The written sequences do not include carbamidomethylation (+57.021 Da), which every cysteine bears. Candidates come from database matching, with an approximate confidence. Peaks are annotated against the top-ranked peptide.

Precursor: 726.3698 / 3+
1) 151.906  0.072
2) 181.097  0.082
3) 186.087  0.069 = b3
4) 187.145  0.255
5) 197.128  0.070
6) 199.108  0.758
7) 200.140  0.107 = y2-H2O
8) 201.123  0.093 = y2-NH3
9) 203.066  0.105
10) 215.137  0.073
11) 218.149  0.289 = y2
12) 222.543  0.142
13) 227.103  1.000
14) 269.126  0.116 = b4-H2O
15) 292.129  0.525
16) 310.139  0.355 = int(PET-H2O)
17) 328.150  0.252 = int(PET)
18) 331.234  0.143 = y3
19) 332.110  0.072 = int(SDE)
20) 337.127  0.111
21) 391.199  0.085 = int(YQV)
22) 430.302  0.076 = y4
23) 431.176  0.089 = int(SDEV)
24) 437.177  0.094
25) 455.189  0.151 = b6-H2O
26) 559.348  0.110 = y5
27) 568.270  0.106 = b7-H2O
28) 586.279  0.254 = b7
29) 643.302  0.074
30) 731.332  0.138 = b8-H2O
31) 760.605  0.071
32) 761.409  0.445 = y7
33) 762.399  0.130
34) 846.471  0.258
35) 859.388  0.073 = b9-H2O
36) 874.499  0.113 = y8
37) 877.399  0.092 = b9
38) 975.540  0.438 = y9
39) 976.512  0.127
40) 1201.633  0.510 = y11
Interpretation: AGGTADLYQVPETLSDEVLAK (99%)
PTMs: none
Theoretical neutral mass: 2176.0899 Da
Share of listed intensity explained: 51%
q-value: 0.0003
From protein: Flavodoxin-like domain-containing protein (SMACR_00501, A0A8S8ZX84)
Neutral mass: 2176.088 Da
Order not shown by the fragments: A1-G3, T4-L7, Y8-Q9, P11-E12, S15-D16, A20-K21

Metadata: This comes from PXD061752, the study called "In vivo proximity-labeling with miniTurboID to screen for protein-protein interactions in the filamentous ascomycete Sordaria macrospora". The sample is from Sordaria macrospora. Proximity labeling (BioID) with a smaller miniTurboID biotin ligase was tested in the filamentous fungus Sordaria macrospora, using the STRIPAK interactor SCI1 as bait. Strains expressing SCI1-TurboID, SCI1-miniTurboID (complementing a sci1 deletion) or free TurboID (control) were grown in three biological replicates, and biotinylated proteins were enriched and identified by label-free LC-MS. Sample conditions: material: mycelium, biotin affinity-enriched proteins; medium: Biomalt maize medium. The peptides come from proteins digested with trypsin. Instrument | Q Exactive HF. Charge deconvolution was applied to those fragments whose charge was readable.